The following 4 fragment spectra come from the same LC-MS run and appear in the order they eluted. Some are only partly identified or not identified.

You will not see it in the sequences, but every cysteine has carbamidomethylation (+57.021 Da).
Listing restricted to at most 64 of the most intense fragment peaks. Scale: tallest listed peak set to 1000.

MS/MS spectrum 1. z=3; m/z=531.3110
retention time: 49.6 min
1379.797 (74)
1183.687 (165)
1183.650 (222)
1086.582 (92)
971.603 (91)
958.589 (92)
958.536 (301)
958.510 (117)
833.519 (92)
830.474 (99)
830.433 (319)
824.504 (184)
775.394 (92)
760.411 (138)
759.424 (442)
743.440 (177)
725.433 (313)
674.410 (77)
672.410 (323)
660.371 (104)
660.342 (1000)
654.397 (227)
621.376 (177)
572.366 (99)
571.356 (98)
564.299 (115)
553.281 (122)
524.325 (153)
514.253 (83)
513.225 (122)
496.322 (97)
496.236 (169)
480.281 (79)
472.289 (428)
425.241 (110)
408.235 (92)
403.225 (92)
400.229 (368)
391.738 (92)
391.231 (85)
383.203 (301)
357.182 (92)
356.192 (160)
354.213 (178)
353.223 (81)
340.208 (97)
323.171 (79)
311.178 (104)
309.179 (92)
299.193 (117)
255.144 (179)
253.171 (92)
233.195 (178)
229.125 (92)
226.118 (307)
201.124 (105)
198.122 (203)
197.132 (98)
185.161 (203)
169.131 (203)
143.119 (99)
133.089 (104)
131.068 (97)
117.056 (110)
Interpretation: VLPVPQKAVPYPQR (75%)
Neutral mass: 1590.911 Da
Marked peaks: 660.342 y(5), 759.424 y(6), 400.229 y(3), 830.433 y(7), 958.536 y(8), 383.203 y(3)-NH3, 1183.650 y(10), 185.161 a(2), 354.213 int PQK, 1086.582 y(9), 833.519 b(8), 1379.797 y(12)

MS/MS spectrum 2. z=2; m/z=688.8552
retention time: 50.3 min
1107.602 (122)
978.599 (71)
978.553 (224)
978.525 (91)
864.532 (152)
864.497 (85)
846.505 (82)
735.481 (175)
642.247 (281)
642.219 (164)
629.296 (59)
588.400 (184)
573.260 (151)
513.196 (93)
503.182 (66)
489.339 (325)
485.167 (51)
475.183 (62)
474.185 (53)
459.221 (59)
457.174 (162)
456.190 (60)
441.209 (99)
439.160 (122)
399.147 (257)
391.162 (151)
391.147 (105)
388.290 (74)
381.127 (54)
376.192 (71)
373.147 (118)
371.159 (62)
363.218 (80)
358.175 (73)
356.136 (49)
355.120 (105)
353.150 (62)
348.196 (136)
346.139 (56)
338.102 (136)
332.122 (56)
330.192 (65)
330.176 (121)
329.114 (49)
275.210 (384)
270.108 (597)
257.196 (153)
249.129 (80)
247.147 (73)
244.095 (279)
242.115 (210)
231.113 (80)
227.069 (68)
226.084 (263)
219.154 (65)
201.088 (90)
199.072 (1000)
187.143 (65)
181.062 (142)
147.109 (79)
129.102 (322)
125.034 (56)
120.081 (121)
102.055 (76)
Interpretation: no reliable match
Neutral mass: 1375.696 Da

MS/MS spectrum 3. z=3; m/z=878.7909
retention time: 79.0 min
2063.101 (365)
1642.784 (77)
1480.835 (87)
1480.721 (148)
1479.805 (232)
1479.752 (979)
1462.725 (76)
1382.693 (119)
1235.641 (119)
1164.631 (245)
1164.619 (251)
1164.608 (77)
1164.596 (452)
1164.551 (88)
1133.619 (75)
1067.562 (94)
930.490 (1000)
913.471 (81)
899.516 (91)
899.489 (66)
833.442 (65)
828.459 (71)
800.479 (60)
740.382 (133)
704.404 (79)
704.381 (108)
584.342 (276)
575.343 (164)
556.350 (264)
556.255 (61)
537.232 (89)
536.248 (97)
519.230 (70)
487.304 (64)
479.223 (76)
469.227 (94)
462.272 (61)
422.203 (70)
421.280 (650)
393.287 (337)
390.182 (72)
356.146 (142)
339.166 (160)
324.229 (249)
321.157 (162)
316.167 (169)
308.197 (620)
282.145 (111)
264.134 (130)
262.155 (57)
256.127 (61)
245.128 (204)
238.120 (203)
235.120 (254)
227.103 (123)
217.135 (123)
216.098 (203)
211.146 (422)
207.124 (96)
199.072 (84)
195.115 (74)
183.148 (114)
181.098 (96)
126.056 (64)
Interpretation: unidentified
Neutral mass: 2633.351 Da

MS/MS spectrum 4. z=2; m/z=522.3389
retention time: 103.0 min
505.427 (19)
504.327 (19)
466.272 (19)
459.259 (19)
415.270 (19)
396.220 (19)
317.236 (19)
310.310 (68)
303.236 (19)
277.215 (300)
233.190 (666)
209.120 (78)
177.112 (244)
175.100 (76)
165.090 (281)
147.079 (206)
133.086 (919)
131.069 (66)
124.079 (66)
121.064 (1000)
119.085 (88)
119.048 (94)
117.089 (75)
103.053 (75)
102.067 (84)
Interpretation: not identified
Neutral mass: 1042.663 Da

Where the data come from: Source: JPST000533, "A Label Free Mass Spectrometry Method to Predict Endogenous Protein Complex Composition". Species sampled: Arabidopsis thaliana. The proteins were cleaved with trypsin.